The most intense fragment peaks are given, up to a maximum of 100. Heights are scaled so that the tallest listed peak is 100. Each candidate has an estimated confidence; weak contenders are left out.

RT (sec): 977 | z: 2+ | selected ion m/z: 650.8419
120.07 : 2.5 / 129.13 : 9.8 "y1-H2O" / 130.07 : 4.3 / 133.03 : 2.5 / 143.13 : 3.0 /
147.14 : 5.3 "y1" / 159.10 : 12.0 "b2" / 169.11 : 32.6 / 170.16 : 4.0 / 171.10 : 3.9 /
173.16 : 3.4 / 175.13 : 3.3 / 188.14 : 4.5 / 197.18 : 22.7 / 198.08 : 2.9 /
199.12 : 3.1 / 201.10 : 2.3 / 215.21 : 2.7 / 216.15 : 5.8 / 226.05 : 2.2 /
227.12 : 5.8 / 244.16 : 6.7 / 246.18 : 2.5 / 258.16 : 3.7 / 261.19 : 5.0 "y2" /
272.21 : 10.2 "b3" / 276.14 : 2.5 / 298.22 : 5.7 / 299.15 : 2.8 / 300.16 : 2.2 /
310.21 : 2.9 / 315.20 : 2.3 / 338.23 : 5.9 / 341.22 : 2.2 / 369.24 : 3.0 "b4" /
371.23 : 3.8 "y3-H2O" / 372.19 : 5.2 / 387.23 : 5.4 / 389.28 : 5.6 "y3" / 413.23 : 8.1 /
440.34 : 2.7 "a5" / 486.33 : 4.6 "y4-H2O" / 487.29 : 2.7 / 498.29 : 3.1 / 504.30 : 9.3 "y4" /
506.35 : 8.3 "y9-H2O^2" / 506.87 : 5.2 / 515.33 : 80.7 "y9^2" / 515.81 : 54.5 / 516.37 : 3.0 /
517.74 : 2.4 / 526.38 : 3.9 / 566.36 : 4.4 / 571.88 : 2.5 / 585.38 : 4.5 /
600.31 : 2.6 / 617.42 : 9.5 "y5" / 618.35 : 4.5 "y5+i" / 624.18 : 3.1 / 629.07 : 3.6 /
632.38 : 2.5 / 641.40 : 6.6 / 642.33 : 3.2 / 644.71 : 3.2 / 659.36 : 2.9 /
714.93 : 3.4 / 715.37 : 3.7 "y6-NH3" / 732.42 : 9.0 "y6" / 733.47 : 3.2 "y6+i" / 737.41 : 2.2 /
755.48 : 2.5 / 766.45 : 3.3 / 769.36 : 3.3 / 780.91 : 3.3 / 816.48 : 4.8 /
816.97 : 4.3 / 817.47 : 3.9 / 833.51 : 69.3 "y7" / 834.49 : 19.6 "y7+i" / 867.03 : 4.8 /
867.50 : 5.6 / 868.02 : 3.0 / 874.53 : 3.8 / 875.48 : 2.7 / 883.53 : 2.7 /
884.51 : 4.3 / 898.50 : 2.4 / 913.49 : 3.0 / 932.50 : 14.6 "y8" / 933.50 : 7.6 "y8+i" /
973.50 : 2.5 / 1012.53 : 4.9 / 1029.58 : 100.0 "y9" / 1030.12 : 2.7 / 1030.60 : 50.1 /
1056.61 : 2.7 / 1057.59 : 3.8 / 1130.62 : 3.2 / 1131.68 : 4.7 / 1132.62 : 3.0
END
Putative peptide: TGIPVTDIDQNK (prob. 0.99)
Monoisotopic mass: 1299.6670 Da
Share of listed intensity explained: 49%
Backbone bonds with an ion: 10 of 11
Precursor neutral mass: 1299.669 Da
Residues whose order the peaks leave open: T1-G2

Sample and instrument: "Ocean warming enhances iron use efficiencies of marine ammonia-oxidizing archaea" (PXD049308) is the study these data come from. Species: Nitrosopumilus maritimus SCM1. The sample: strain: SCM1; material: whole cells; medium: trace metal clean medium with 1 mM ammonia. Digested with trypsin. These spectra were measured on Orbitrap Fusion. The fragment scans are low resolution (about ±0.5 m/z).